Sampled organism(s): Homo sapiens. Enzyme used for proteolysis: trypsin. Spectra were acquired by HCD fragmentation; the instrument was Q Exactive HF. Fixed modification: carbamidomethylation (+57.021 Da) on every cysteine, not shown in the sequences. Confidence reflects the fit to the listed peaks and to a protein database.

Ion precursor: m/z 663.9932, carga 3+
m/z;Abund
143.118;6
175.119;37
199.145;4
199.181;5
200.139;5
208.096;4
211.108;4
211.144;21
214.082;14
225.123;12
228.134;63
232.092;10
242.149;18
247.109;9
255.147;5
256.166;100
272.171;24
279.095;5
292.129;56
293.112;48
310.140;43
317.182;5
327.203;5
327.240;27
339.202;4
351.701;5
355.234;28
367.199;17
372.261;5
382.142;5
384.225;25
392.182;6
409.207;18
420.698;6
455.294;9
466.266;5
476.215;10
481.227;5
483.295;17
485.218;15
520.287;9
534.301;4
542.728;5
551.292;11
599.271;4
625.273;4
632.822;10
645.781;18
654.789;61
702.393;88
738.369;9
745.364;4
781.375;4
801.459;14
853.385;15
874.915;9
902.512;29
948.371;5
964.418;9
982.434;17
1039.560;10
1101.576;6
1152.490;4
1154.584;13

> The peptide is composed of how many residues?
It contains 17 residues.

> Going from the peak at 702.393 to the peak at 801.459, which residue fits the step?
The difference is 99.066, which corresponds to valine (V), residue mass 99.068.

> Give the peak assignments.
{"y1 +R": 175.119, "y2 +P": 272.171, "y4 +YV": 534.301, "y6 +PA": 702.393, "y6^2+": 351.701, "y7 +V": 801.459, "y8 +T": 902.512, "y9 +H": 1039.560, "y9^2+": 520.287, "y10 +D": 1154.584, "y15^2+": 874.915, "b2 +IQ": 242.149, "y2-NH3": 255.147, "y11-H2O^2+": 632.822, "b2-NH3": 225.123}

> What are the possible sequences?
IQSTYDQDHTVPAYVPR
Est. probability: 0.99
Could also be: none in contention

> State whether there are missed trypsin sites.
No.